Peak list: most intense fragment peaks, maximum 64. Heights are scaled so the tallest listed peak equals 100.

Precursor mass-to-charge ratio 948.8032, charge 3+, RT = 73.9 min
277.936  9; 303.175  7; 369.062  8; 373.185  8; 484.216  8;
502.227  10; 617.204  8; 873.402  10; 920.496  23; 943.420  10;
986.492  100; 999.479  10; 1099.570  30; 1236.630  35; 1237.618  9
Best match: FN(-nh3)KEQQNAFYEILHLPNLTEEQR
Estimated confidence: doubtful, 30%
Close rivals: none of these - leaning, 70%
Neutral mass: 2843.388 Da
Assigned peaks: y2 at 303.175, y8 at 986.492, y9 at 1099.570, y10 at 1236.630, b3 at 373.185, b4 at 502.227, b8 at 943.420, b14^2 at 873.402, b4-H2O at 484.216

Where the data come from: Species sampled: Saccharomyces cerevisiae. Recorded for this sample: strain: BY4741; material: cells; genotype: MAK3-protein A tagged; treatment: bait Mak3p (NatC); extract: IgG affinity purification of translating ribosomes (sel-TRAP). The protease here was trypsin. Spectra were acquired by HCD fragmentation; the instrument was Q Exactive.